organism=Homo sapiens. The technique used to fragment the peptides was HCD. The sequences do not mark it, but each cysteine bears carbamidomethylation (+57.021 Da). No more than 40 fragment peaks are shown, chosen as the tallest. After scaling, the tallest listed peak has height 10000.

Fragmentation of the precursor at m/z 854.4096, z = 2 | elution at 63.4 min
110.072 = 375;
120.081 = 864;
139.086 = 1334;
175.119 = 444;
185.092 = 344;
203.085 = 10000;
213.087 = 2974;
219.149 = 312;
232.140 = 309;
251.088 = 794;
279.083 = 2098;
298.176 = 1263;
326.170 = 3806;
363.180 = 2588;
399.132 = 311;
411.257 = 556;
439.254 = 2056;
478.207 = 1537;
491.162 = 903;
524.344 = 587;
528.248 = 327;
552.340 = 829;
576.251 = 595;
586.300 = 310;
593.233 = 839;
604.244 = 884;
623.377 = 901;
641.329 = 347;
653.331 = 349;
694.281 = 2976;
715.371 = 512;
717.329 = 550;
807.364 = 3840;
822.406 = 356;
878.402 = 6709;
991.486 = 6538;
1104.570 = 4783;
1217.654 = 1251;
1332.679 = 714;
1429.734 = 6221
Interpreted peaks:
| m/z | ion |
|---|---|
| 175.119 | y1 +R |
| 232.140 | y2 +G |
| 363.180 | y3 +M |
| 478.207 | y4 +D |
| 593.233 | y5 +D |
| 694.281 | y6 +T |
| 807.364 | y7 +L |
| 878.402 | y8 +A |
| 991.486 | y9 +L |
| 1104.570 | y10 +L |
| 1217.654 | y11 +I |
| 1332.679 | y12 +D |
| 1429.734 | y13 +P |
| 715.371 | y13^2 |
| 279.083 | b2 +MM(+15.99) |
| 491.162 | b4 +PD |
| 604.244 | b5 +I |
| 717.329 | b6 +L |
| 653.331 | b6-64 |
| 251.088 | a2 |
| 576.251 | a5 |
| 822.406 | prec-64^2 |
| 185.092 | PD-28 internal |
| 213.087 | PD internal |
| 326.170 | PDI internal |
| 439.254 | PDIL internal |
| 552.340 | PDILL internal |
| 623.377 | PDILLA internal |
Potential peptides:
- MM(+15.99)PDILLALTDDMGR, 65%
- M(+15.99)MPDILLALTDDMGR, 35%
Protein: Lecithin retinol acyltransferase (LRAT, O95237)
Protein positions: 73-87